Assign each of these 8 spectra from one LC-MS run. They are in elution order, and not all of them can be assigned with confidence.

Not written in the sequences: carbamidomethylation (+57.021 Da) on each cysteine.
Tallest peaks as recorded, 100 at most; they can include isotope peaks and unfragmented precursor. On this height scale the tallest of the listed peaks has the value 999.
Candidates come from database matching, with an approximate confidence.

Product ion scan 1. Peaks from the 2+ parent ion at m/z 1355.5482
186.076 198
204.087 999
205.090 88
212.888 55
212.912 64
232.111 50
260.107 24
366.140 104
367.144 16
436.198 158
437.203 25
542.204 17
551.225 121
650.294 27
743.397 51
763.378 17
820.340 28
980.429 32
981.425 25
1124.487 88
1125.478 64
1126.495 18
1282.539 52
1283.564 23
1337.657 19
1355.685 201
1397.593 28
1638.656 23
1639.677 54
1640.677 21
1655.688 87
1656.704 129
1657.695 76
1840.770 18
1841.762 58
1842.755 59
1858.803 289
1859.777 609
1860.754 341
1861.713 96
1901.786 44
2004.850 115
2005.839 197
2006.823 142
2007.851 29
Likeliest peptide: unknown

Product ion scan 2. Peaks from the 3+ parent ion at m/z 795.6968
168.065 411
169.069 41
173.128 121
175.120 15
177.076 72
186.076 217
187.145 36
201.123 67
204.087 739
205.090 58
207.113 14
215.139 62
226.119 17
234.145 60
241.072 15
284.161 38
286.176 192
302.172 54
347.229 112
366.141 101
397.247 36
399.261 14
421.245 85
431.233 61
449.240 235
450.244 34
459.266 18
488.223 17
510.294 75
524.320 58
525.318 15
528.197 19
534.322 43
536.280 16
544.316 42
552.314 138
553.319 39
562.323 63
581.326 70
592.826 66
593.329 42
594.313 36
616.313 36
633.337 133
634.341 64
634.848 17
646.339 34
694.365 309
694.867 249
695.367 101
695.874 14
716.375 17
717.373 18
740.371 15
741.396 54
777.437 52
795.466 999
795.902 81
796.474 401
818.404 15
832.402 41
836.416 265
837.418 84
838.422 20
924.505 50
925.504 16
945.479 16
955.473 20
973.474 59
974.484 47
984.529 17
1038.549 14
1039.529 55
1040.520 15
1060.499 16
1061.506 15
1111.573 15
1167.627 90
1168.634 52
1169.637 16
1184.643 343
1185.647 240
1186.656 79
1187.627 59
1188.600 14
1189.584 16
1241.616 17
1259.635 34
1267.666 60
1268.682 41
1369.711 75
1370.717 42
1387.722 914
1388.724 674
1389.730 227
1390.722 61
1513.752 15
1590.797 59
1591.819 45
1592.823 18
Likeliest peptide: SITIHPQFNK with an N-glycan of about 1200 Da, composition not settled 90%
Labelled peaks: 536.280 [y4+] | 633.337 [y5+] | 984.529 [y8+] | 201.123 [b2+] | 302.172 [b3+] | 552.314 [b5+] | 777.437 [b7+] | 924.505 [b8+] | 1038.549 [b9+] | 616.313 [y5-NH3+] | 284.161 [b3-H2O+] | 397.247 [b4-H2O+] | 173.128 [a2+] | 524.320 [a5+] | 168.065 [oxonium HexNAc-2H2O] | 186.076 [oxonium HexNAc-H2O] | 204.087 [oxonium HexNAc] | 366.141 [oxonium HexHexNAc] | 528.197 [oxonium Hex2HexNAc] | 592.826 [Y0++] | 694.365 [Y1++] | 1184.643 [Y0+] | 1387.722 [Y1+] | 1590.797 [Y2+] | 187.145 [int IT-CO] | 215.139 [int IT] | 226.119 [int PQ] | 169.069 [oxonium HexNAc-2H2O isotope] | 205.090 [oxonium HexNAc isotope] | 553.319 [b5+ isotope] | 593.329 [Y0++ isotope] | 634.341 [y5+ isotope] | 694.867 [Y1++ isotope] | 695.367 [Y1++ 2nd isotope] | 695.874 [Y1++ 3rd isotope] | 925.504 [b8+ isotope] | 1185.647 [Y0+ isotope] | 1186.656 [Y0+ 2nd isotope] | 1388.724 [Y1+ isotope] | 1389.730 [Y1+ 2nd isotope] | 1390.722 [Y1+ 3rd isotope]

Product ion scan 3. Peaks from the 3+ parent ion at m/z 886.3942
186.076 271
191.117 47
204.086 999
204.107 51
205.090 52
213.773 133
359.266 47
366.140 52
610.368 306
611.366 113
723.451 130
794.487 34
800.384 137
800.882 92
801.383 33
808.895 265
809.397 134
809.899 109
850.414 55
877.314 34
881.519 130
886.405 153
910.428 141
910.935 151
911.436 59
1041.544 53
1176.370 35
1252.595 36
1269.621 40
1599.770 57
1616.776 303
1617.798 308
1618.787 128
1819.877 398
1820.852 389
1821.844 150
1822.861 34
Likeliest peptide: FAENNCSAIGGHLVK with an N-glycan of about 1038 Da, composition not settled, taking the precursor as the M+2 isotope peak 90%
Labelled peaks: 359.266 [y3+] | 610.368 [y6+] | 723.451 [y7+] | 794.487 [y8+] | 881.519 [y9+] | 1041.544 [y10+] | 1269.621 [y12+] | 1252.595 [y12-NH3+] | 877.314 [b8-NH3+] | 191.117 [a2+] | 186.076 [oxonium HexNAc-H2O] | 204.086 [oxonium HexNAc] | 366.140 [oxonium HexHexNAc] | 808.895 [Y0++] | 910.428 [Y1++] | 1616.776 [Y0+] | 1819.877 [Y1+] | 205.090 [oxonium HexNAc isotope] | 611.366 [y6+ isotope] | 809.397 [Y0++ isotope] | 809.899 [Y0++ 2nd isotope] | 910.935 [Y1++ isotope] | 911.436 [Y1++ 2nd isotope]

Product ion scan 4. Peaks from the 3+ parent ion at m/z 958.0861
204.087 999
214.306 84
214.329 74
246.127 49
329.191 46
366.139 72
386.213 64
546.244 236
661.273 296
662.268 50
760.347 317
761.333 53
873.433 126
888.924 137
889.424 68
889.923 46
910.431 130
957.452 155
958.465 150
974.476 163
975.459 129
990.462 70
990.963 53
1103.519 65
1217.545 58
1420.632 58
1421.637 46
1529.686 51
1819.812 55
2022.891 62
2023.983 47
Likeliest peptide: CLGTKN[Glycan:HexNAc3Hex3]ETIVDCGPGR 90%
Labelled peaks: 329.191 [y3+] | 386.213 [y4+] | 546.244 [y5+] | 661.273 [y6+] | 760.347 [y7+] | 873.433 [y8+] | 974.476 [y9+] | 1103.519 [y10+] | 1217.545 [y11+] | 246.127 [a2+] | 204.087 [oxonium HexNAc] | 366.139 [oxonium HexHexNAc] | 888.924 [Y0++] | 990.462 [Y1++] | 889.424 [Y0++ isotope] | 889.923 [Y0++ 2nd isotope] | 990.963 [Y1++ isotope]

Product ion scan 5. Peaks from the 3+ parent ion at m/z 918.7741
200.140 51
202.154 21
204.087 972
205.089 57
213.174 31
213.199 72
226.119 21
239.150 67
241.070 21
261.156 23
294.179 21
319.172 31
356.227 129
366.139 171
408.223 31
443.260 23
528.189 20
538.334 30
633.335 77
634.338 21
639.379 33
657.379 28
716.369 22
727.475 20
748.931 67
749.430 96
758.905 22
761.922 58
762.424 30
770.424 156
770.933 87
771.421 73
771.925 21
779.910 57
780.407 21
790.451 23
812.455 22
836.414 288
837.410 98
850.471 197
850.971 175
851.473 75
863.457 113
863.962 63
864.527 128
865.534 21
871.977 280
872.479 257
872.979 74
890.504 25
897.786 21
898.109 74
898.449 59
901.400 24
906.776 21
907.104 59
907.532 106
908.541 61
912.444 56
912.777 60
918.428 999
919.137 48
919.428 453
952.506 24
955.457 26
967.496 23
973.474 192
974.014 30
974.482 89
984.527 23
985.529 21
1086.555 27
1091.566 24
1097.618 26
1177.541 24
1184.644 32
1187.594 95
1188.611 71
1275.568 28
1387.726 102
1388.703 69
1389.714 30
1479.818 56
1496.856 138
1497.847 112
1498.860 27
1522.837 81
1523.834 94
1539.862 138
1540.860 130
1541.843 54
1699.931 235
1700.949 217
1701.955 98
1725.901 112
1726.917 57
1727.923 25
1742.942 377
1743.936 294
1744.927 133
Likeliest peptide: AIKSITIHPQFN[Glycan:HexNAc3Hex4]K 90%
Labelled peaks: 261.156 [y2+] | 408.223 [y3+] | 633.335 [y5+] | 984.527 [y8+] | 1097.618 [y9+] | 1184.644 [y10+] | 727.475 [b7+] | 864.527 [b8+] | 967.496 [y8-NH3+] | 204.087 [oxonium HexNAc] | 366.139 [oxonium HexHexNAc] | 528.189 [oxonium Hex2HexNAc] | 748.931 [Y0++] | 850.471 [Y1++] | 1496.856 [Y0+] | 1699.931 [Y1+] | 205.089 [oxonium HexNAc isotope] | 634.338 [y5+ isotope] | 749.430 [Y0++ isotope] | 850.971 [Y1++ isotope] | 851.473 [Y1++ 2nd isotope] | 865.534 [b8+ isotope] | 985.529 [y8+ isotope] | 1497.847 [Y0+ isotope] | 1498.860 [Y0+ 2nd isotope]

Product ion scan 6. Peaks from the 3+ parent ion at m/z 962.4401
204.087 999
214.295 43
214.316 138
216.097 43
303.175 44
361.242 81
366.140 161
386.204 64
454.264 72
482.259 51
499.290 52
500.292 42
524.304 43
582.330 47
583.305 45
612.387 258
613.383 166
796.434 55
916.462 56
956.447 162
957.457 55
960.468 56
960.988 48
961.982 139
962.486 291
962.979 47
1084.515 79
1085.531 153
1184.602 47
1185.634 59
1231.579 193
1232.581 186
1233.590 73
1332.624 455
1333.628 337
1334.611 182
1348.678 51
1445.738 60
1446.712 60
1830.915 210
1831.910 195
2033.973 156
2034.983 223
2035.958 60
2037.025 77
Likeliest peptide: IGTNITFQCNTGYTLK plus an N-glycan near 1054 Da; its composition is open 90%
Labelled peaks: 361.242 [y3+] | 524.304 [y4+] | 796.434 [y7+] | 956.447 [y8+] | 1084.515 [y9+] | 1231.579 [y10+] | 1332.624 [y11+] | 1445.738 [y12+] | 386.204 [b4+] | 499.290 [b5+] | 482.259 [b5-NH3+] | 582.330 [b6-H2O+] | 583.305 [b6-NH3+] | 204.087 [oxonium HexNAc] | 366.140 [oxonium HexHexNAc] | 1830.915 [Y0+] | 2033.973 [Y1+] | 216.097 [int TN] | 957.457 [y8+ isotope] | 1232.581 [y10+ isotope] | 1233.590 [y10+ 2nd isotope] | 1333.628 [y11+ isotope] | 1831.910 [Y0+ isotope] | 2034.983 [Y1+ isotope]

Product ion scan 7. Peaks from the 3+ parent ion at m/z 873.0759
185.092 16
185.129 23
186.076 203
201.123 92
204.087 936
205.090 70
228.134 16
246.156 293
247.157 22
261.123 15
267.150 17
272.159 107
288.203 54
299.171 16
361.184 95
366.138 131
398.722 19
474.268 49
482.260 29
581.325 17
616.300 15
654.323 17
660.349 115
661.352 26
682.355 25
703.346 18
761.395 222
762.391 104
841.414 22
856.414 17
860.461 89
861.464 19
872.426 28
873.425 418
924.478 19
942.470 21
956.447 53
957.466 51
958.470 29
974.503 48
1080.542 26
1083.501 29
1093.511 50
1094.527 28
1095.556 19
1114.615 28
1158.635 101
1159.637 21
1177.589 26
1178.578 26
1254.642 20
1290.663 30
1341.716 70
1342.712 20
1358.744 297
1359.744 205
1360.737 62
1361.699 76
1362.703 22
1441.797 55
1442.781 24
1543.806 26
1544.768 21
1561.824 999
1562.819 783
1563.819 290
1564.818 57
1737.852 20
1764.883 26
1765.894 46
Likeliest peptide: TVALN[Glycan:HexNAc3Hex4]VTWIDAR via the M+1 peak 90%
Labelled peaks: 246.156 [y2+] | 361.184 [y3+] | 474.268 [y4+] | 660.349 [y5+] | 761.395 [y6+] | 860.461 [y7+] | 974.503 [y8+] | 1158.635 [y10+] | 201.123 [b2+] | 272.159 [b3+] | 482.260 [b5-NH3+] | 581.325 [b6-NH3+] | 186.076 [oxonium HexNAc-H2O] | 204.087 [oxonium HexNAc] | 366.138 [oxonium HexHexNAc] | 1358.744 [Y0+] | 1561.824 [Y1+] | 1764.883 [Y2+] | 185.129 [int AL] | 228.134 [int LN] | 299.171 [int ALN] | 205.090 [oxonium HexNAc isotope] | 247.157 [y2+ isotope] | 661.352 [y5+ isotope] | 861.464 [y7+ isotope] | 1159.637 [y10+ isotope] | 1359.744 [Y0+ isotope] | 1360.737 [Y0+ 2nd isotope] | 1562.819 [Y1+ isotope] | 1563.819 [Y1+ 2nd isotope] | 1564.818 [Y1+ 3rd isotope] | 1765.894 [Y2+ isotope]

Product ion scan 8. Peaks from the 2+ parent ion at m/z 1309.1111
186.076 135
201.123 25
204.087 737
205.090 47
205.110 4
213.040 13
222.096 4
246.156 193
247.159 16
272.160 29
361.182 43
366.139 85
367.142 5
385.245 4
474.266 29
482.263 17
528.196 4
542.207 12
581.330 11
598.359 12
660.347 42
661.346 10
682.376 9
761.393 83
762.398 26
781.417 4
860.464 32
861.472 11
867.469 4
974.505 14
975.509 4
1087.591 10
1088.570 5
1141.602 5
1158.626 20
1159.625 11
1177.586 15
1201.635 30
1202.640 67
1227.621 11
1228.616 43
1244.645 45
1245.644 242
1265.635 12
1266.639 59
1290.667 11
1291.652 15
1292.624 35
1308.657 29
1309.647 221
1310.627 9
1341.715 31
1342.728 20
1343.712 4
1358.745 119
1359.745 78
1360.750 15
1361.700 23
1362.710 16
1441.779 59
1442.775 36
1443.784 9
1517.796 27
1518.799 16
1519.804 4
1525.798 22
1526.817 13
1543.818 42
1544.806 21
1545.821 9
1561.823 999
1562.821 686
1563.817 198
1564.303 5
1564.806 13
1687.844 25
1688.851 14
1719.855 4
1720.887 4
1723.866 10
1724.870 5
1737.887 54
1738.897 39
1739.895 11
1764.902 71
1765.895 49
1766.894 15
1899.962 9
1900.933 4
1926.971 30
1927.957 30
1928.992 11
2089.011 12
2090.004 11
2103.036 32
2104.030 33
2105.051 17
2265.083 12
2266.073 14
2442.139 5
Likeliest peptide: TVALNVTWIDAR carrying about 1257 Da of N-glycan of unsettled composition, taking the precursor as the M+1 isotope peak 90%
Labelled peaks: 246.156 [y2+] | 361.182 [y3+] | 474.266 [y4+] | 660.347 [y5+] | 761.393 [y6+] | 860.464 [y7+] | 974.505 [y8+] | 1158.626 [y10+] | 201.123 [b2+] | 272.160 [b3+] | 598.359 [b6+] | 482.263 [b5-NH3+] | 581.330 [b6-NH3+] | 186.076 [oxonium HexNAc-H2O] | 204.087 [oxonium HexNAc] | 366.139 [oxonium HexHexNAc] | 1358.745 [Y0+] | 1561.823 [Y1+] | 1764.902 [Y2+] | 2089.011 [Y4+] | 205.090 [oxonium HexNAc isotope] | 247.159 [y2+ isotope] | 367.142 [oxonium HexHexNAc isotope] | 661.346 [y5+ isotope] | 762.398 [y6+ isotope] | 861.472 [y7+ isotope] | 975.509 [y8+ isotope] | 1159.625 [y10+ isotope] | 1359.745 [Y0+ isotope] | 1360.750 [Y0+ 2nd isotope] | 1562.821 [Y1+ isotope] | 1563.817 [Y1+ 2nd isotope] | 1765.895 [Y2+ isotope] | 1766.894 [Y2+ 2nd isotope] | 2090.004 [Y4+ isotope]

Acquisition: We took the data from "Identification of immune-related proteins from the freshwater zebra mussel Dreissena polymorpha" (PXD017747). Organism of origin: Dreissena polymorpha. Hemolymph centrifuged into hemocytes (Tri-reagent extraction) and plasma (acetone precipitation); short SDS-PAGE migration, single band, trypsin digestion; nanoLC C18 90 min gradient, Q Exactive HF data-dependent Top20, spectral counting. Cleaved with trypsin. MS instrument: Q Exactive HF.